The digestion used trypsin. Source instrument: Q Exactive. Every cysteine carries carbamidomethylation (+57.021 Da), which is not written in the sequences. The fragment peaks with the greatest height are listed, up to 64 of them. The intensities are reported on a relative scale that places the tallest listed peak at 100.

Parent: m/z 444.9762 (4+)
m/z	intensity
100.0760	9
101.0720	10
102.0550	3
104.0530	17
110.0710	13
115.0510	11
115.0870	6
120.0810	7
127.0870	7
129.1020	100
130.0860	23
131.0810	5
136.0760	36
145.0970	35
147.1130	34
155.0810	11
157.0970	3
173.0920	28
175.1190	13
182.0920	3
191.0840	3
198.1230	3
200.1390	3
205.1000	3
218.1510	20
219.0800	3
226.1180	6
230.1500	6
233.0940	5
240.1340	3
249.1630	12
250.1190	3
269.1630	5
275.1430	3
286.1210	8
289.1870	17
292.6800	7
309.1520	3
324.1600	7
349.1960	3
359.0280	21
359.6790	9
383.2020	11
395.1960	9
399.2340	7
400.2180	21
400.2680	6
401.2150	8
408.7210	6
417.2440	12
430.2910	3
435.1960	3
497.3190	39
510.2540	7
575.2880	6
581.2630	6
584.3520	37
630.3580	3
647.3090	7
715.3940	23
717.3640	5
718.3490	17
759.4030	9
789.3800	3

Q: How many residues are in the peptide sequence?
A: Residue count: 17.

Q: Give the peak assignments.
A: y1 +K = 147.1130; y2 +A = 218.1510; y3 +A = 289.1870; y3^2+ = 145.0970; y4 +Q = 417.2440; y6 +NV = 630.3580; y7 +E = 759.4030; y13^2+ = 717.3640; b2 +GG = 115.0510; b5 +TKG = 401.2150; y1-H2O = 129.1020; y1-NH3 = 130.0860; y2-H2O = 200.1390; y4-H2O = 399.2340; y4-NH3 = 400.2180; b5-H2O = 383.2020; imm(Q) = 101.0720; imm(E) = 102.0550; imm(Y) = 136.0760

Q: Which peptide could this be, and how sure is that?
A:
1. GGTKGPNYDKENVQAAK - very strong

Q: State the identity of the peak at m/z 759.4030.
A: That's y7 at m/z 759.4030, in other words the last 7 residues (ENVQAAK), charge 1+.